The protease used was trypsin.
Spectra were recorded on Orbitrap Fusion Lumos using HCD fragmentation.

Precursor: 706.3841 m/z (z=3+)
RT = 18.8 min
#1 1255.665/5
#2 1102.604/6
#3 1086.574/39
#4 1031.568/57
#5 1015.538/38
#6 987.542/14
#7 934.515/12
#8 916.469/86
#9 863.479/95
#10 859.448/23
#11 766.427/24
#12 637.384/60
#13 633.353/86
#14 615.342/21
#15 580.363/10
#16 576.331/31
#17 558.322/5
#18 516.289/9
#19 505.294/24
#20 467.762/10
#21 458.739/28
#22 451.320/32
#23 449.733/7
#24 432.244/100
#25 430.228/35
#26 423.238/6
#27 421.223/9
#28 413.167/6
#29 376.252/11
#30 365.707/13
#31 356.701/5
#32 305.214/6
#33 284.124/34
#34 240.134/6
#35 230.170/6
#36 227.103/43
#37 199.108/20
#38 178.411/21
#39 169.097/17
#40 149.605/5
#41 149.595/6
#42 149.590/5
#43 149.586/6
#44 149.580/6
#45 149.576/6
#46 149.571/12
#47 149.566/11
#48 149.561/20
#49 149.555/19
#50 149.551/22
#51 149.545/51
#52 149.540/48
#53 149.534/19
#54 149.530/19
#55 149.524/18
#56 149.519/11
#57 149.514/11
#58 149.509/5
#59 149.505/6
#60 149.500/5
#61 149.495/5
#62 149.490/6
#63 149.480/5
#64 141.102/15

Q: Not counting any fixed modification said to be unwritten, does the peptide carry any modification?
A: Yep: a TMTpro tag on the N-terminus and a TMTpro tag on K16.

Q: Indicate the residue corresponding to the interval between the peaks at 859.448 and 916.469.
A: That is a gap of 57.021, so it matches glycine (G) (residue mass 57.021).

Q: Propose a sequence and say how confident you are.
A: (tmtpro)-AEAGPEGVAPAPEGEK(tmtpro), confident, 99%

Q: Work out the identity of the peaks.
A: 451.320 is y1; 580.363 is y2; 637.384 is y3; 766.427 is y4; 863.479 is y5; 432.244 is y5 2+; 934.515 is y6; 467.762 is y6 2+; 1031.568 is y7; 516.289 is y7 2+; 1102.604 is y8; 376.252 is b1; 505.294 is b2; 576.331 is b3; 633.353 is b4; 859.448 is b6; 916.469 is b7; 1015.538 is b8; 1086.574 is b9; 423.238 is y5-H2O 2+; 558.322 is b3-H2O; 615.342 is b4-H2O; 987.542 is a8; 141.102 is internal-AP-CO; 169.097 is internal-AP; 199.108 is internal-PE-CO; 227.103 is internal-PE; 240.134 is internal-APA; 284.124 is internal-GPE; 413.167 is internal-PEGE; 305.214 is intact tag

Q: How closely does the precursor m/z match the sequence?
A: theoretical_mz=706.3839; error=+0.3 ppm.

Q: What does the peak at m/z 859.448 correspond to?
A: m/z 859.448 corresponds to b6, i.e. the first 6 residues (AEAGPE), charge 1+.